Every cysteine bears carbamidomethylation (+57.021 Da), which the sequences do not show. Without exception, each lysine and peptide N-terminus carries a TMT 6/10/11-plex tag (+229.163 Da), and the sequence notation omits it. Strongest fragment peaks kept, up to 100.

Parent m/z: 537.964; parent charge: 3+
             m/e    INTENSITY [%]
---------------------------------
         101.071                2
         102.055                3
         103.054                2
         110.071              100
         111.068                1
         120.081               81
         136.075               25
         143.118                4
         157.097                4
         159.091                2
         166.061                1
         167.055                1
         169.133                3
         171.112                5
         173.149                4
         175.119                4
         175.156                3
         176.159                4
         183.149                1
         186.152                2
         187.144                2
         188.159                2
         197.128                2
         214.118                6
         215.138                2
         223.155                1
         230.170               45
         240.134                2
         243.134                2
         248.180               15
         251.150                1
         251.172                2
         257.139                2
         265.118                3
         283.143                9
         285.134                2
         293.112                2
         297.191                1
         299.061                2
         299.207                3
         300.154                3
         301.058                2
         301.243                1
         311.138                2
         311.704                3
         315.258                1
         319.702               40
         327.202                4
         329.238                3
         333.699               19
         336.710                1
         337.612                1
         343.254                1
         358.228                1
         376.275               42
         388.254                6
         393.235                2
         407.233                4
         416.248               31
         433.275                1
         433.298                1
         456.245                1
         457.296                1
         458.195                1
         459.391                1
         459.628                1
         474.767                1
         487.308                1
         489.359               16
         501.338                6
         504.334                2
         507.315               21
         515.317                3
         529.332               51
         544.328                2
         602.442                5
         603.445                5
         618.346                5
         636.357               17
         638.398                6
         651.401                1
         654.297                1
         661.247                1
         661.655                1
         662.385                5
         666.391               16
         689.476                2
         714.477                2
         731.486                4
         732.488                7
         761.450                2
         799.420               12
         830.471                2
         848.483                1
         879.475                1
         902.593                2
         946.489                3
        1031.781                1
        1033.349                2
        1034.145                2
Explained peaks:
102.055 imm(E)
110.071 imm(H)
120.081 imm(F)
136.075 imm(Y)
159.091 imm(W)
223.155 int. LH-CO
230.170 tag ion
251.150 int. LH
257.139 int. HF-CO
265.118 int. YE-CO
283.143 int. FY-CO
285.134 int. HF
293.112 int. YE
311.138 int. FY
333.699 b3^2
376.275 y1
388.254 a1
407.233 b4^2
416.248 b1
501.338 a2
507.315 y2
529.332 b2
618.346 y3-H2O
636.357 y3
638.398 a3
666.391 b3
799.420 y4
946.489 y5
Call: WLHFYEMK
Chance of being right: 0.99
Formula: C73[13C]8H116N14[15N]2O16S
Calculated monoisotopic mass: 1610.8685 Da
Bond coverage: 7 of 7
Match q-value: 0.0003

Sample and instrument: In terms of species, the sample is from Mus musculus. Recorded for this sample: material: primary lung fibroblasts; tmt channels: control, hypoosmotic, hyperosmotic, low temperature, high temperature (duplicates) mixed in one run. Protease for the digest: trypsin. Acquired on Q Exactive with HCD.